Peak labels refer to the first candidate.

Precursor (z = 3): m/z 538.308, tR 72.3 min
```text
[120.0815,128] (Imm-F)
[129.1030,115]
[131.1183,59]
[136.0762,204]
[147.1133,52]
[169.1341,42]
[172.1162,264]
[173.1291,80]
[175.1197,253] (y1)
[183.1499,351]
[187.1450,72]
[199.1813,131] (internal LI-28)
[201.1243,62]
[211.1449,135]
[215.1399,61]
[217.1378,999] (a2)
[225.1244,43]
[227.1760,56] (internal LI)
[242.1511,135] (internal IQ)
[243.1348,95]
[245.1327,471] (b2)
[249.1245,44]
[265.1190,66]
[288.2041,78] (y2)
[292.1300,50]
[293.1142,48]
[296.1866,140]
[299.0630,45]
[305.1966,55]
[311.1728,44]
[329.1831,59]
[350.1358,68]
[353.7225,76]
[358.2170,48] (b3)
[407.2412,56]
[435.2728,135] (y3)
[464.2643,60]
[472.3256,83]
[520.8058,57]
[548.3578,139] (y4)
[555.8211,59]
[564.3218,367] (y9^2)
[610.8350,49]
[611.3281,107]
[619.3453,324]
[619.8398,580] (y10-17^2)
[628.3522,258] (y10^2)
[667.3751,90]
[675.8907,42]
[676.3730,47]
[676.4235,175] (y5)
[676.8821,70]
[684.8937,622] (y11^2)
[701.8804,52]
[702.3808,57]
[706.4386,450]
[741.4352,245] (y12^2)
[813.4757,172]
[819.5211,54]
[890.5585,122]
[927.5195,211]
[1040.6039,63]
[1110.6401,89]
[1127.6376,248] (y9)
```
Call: MLIQALNH[Oxidation]QLFIR
Confidence: 95%
Also possible: M[Oxidation]LIQALNHQLFIR (5%)
The site of the modification is ambiguous.
Formula: C73H121N21O18S
Calculated mass: 1611.8919 Da
Bonds covered: 9 of 12

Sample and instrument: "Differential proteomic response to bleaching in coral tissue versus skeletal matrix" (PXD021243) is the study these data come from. Experimental condition: organism: Montipora capitata; material: skeletal matrix; treatment: non-bleached. Protease used: trypsin. Instrument: Q Exactive, HCD.